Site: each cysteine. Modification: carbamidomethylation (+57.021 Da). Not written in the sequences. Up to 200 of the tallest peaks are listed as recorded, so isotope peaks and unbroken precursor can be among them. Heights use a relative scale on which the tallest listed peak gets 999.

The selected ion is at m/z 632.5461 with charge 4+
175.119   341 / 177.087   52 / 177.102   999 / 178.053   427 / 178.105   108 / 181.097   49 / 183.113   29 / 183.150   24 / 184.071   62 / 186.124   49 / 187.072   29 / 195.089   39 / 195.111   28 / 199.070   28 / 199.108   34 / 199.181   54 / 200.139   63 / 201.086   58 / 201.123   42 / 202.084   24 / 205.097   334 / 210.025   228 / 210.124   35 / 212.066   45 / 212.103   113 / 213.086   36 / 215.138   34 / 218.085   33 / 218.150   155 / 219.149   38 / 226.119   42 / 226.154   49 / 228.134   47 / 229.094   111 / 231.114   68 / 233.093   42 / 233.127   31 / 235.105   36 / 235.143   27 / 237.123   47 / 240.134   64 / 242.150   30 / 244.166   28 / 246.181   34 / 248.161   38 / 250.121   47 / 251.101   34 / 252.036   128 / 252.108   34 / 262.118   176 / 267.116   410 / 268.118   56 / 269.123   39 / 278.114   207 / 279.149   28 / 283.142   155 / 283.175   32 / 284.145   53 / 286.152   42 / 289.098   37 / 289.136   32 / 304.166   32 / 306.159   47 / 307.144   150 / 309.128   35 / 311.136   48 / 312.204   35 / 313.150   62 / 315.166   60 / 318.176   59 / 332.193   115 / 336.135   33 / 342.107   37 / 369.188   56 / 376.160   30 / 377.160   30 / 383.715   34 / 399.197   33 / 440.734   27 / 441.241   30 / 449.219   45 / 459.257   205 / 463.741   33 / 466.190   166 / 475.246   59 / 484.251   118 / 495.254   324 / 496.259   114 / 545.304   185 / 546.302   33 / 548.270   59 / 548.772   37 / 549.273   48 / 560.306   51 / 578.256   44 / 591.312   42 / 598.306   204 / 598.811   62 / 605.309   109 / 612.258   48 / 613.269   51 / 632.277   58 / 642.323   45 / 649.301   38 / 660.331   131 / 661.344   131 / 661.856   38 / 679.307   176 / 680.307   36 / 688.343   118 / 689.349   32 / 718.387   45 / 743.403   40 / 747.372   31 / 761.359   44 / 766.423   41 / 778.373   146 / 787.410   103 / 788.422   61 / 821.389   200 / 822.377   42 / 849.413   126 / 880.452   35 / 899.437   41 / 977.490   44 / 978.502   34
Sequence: GFGFVNYGNHEEAQKAVTEMNGK
Reliability: 90%
PTMs: none; Molecular formula: C110H163N31O36S; Calculated monoisotopic mass: 2526.1598 Da; Precursor mass error: -1.8 ppm; Bonds covered: 9 of 22; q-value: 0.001; Precursor neutral mass: 2526.155 Da; Residues the ladder does not order: G1-F2, F4-A13, Q14-K15, N21-K23
Peak annotations: a2 = 177.102, a2+i = 178.105, y2-H2O = 186.124, b2 = 205.097, b3 = 262.118, int GFV = 304.166, int GNH = 309.128, y3 = 318.176, y10(3+) = 369.188, y4 = 449.219, y5 = 578.256, y6 = 679.307, y6+i = 680.307, y7-NH3 = 761.359, y7 = 778.373, y8 = 849.413

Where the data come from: Sample species: Xenopus laevis. Proteolysis was carried out with trypsin. Instrument = Q Exactive.